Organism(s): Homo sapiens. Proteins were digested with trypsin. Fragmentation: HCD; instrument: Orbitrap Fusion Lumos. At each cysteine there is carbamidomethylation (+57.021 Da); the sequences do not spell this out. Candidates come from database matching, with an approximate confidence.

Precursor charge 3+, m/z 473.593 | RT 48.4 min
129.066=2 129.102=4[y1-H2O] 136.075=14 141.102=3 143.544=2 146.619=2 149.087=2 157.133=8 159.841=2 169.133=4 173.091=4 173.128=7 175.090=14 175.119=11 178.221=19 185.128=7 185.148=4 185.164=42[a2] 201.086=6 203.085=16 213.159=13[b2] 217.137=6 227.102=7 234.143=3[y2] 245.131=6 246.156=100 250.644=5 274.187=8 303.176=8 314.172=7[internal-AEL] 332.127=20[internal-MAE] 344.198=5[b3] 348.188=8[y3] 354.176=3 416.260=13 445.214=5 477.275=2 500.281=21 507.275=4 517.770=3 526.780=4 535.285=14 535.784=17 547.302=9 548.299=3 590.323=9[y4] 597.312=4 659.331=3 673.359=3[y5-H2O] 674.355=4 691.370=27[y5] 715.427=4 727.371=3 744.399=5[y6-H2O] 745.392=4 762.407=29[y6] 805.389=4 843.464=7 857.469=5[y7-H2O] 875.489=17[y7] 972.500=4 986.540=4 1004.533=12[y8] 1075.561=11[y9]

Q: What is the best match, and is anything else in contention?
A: VIMAELATK[+114.0429]NSK
Probability: 0.99

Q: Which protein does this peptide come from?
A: Nicotinamide/nicotinic acid mononucleotide adenylyltransferase 1 (NMNAT1, Q9HAN9), residues 67 to 78.